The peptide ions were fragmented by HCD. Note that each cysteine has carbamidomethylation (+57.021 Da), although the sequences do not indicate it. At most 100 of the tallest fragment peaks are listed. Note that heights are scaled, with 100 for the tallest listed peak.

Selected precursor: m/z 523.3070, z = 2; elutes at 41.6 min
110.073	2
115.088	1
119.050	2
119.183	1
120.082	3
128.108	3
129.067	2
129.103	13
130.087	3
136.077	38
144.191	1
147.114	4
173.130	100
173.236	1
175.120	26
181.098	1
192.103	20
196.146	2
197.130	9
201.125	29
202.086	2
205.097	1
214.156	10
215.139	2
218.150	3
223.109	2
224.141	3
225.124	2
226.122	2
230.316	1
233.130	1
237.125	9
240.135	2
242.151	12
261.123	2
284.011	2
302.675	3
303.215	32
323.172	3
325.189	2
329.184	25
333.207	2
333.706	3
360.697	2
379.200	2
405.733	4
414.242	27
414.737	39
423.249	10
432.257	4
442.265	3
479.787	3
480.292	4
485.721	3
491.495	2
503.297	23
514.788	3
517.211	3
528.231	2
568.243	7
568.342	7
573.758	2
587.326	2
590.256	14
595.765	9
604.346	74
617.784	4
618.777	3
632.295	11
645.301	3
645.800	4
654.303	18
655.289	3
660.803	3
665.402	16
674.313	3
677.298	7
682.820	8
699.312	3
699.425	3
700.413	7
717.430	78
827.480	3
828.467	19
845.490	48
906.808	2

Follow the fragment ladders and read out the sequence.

The precursor m/z of 523.3070 at charge 2+ translates to a neutral mass of 1044.599 Da.

The y series goes from the C-terminus, and its starting value is water plus a proton (19.018):
y1 175.120: +156.102 = R
y2 303.215: +128.095 = K
y3 432.257: +129.042 = E
y4 503.297: +71.040 = A
y5 604.346: +101.049 = T
y6 717.430: +113.084 = L/I
y7 845.490: +128.060 = Q
MH+ - last y ion: 200.12 = a gap that fits L/I + S, or T + V (order open)

b series from the N-terminal end, starting value H+ (1.007):
b2 201.125: +200.118 = a gap that fits L/I + S, or T + V (order open)
b3 329.184: +128.059 = Q
b4 442.265: +113.081 = L/I

So far the sequence reads {200.118}QLTAEKR, with masses in place of the unread parts. L is written for L/I.

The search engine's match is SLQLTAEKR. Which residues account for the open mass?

The gap of 200.118 is SL, calculated 200.116.
Calculated mass 1044.593 Da; observed 1044.599 Da.

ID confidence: 99%
Fragment matches:
m/z 173.130: a(2)+
m/z 175.120: y(1)+
m/z 197.130: internal LT-H2O
m/z 201.125: b(2)+
m/z 214.156: internal LQ-CO
m/z 215.139: internal LT
m/z 242.151: internal LQ
m/z 302.675: y(5)++
m/z 303.215: y(2)+
m/z 329.184: b(3)+
m/z 414.242: y(3)-H2O+
m/z 414.737: y(7)-NH3++
m/z 423.249: y(7)++
m/z 432.257: y(3)+
m/z 442.265: b(4)+
m/z 479.787: y(8)++
m/z 503.297: y(4)+
m/z 514.788: parent-NH3++
m/z 604.346: y(5)+
m/z 699.425: y(6)-H2O+
m/z 717.430: y(6)+
m/z 827.480: y(7)-H2O+
m/z 828.467: y(7)-NH3+
m/z 845.490: y(7)+